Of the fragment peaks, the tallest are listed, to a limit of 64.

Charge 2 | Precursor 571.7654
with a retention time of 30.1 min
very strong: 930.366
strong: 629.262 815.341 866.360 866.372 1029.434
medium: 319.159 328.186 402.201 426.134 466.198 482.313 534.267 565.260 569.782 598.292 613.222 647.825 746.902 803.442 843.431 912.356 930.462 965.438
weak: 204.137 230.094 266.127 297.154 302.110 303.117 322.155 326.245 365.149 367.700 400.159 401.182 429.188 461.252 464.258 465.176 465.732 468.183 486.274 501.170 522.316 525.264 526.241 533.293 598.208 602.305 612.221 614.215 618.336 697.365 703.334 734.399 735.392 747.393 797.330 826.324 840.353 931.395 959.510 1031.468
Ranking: {"IVDWYM[+15.9949]DGK": "99%"}
Mods: oxidation on M6
Elemental formula: C52H75N11O16S
Monoisotopic mass: 1141.5114 Da
Mass error: +4.2 ppm
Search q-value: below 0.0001
Source protein: S-(hydroxymethyl)glutathione dehydrogenase (CCNA_02601, A0A0H3CCJ0)
Taxon: Caulobacter vibrioides
Precursor neutral mass: 1141.516 Da
Order taken from the database: G8-K9
Peak labels: 204.14 is y2 | 319.16 is y3 | 328.19 is b3 | 401.18 is int. VDW | 402.20 is y4-64 | 426.13 is int. YM[+15.9949]D | 465.18 is int. DWY | 466.20 is y4 | 565.26 is y5-64 | 629.26 is y5 | 797.33 is y6-18 | 815.34 is y6 | 866.37 is y7-64 | 912.36 is y7-18 | 930.37 is y7 | 965.44 is y8-64 | 1029.43 is y8

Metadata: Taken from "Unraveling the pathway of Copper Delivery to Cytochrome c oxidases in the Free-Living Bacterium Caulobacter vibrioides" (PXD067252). Derived from Caulobacter vibrioides NA1000. Sample conditions: strain: NA1000; material: whole cells. Digestion protease: trypsin. Instrument for these spectra: timsTOF Pro.